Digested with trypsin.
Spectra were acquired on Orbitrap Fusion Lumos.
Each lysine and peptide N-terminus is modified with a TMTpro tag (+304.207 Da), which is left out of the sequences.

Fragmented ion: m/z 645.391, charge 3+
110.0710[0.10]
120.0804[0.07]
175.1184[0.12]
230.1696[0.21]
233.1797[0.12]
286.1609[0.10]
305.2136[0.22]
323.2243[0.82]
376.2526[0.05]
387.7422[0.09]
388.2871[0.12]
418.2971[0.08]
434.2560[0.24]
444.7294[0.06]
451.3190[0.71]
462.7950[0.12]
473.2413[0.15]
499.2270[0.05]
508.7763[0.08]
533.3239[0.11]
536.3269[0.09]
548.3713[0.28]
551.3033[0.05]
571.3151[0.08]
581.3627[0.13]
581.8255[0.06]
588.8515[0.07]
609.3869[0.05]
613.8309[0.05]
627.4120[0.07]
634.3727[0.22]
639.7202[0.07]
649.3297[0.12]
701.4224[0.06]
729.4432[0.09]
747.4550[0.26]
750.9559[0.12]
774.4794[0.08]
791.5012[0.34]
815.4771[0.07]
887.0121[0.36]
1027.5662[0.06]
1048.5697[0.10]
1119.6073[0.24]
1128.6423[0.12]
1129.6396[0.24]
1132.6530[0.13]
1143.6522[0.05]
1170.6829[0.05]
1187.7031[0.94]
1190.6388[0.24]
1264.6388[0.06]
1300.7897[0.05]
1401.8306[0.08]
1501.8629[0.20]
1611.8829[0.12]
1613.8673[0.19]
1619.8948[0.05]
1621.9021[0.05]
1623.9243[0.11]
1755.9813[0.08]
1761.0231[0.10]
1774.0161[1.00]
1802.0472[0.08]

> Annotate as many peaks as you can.
y(1) = 451.3190; y(4) = 791.5012; y(8) = 1187.7031; y(9) = 1300.7897; y(10) = 1401.8306; y(10)++ = 701.4224; y(11)++ = 750.9559; b(1) = 434.2560; b(2) = 533.3239; b(3) = 634.3727; b(4) = 747.4550; b(8) = 1143.6522; y(4)-NH3 = 774.4794; y(4)-NH3++ = 387.7422; y(8)-NH3 = 1170.6829; b(4)-H2O = 729.4432; precursor-NH3+++ = 639.7202; intact tag = 305.2136

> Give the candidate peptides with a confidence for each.
EVTIPGLEPSRK
Estimated confidence: 99%
Close rivals: none

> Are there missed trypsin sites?
The missed-cleavage count is 1, with no cut after R11.

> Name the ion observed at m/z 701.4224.
The peak at m/z 701.4224 belongs to y(10)++, i.e. the last 10 residues (TIPGLEPSRK), charge 2+.

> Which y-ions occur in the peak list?
y1, y4, y8, y9, y10 and y11.